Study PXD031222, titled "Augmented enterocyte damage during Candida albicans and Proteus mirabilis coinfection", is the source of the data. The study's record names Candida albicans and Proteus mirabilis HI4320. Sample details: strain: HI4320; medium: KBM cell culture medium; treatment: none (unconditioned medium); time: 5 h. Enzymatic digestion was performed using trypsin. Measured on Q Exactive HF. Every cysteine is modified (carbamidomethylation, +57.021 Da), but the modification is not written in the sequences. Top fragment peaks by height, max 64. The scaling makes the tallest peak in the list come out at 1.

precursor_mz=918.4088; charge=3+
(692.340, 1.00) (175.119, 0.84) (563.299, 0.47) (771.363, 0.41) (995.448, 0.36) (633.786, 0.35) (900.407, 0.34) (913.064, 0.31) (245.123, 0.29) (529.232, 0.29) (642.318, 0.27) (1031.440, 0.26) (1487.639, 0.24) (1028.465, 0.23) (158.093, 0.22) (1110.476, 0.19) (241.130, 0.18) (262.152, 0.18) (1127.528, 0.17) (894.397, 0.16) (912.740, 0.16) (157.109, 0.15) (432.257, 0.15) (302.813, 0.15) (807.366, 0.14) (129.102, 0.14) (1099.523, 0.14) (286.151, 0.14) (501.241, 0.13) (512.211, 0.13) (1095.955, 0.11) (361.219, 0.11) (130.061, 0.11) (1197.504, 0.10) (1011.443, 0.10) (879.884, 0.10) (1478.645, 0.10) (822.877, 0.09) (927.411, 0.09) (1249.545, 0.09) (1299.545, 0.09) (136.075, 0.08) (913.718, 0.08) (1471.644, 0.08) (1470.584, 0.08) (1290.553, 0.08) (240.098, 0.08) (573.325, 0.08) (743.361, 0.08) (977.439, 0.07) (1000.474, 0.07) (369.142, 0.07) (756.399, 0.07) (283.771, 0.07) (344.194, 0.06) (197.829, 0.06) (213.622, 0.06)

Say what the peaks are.
ion	m/z
y1	175.119
y2	262.152
y3	361.219
y4	432.257
y5	563.299
y6	692.340
y7	807.366
y8	894.397
y9	995.448
y10	1110.476
y11^2	633.786
y16^2	927.411
b2	286.151
b4	529.232
b5	642.318
b6	771.363
b7	900.407
b8	1028.465
b9	1127.528
b12	1487.639
b14^2	879.884
b17^2	1031.440
b18^2	1095.955
y1-18	157.109
y1-17	158.093
y2-17	245.123
y3-17	344.194
y9-18	977.439
y11-17	1249.545
y22-17^2	1290.553
b4-17	512.211
b8-17	1011.443
a4	501.241
a8	1000.474
prec-17^3	912.740

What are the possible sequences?
#1 RENELEEQVMNDRDTSDEMAVSR 0.99

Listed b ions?
b2, b4, b5, b6, b7, b8, b9, b12, b14, b17 and b18.

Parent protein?
Translation initiation factor IF-2 (infB, B4F2B9, Proteus mirabilis), residues 394 to 416.

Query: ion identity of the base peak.
Peak m/z 692.340 -> y6: the last 6 residues (EMAVSR), charge 1+.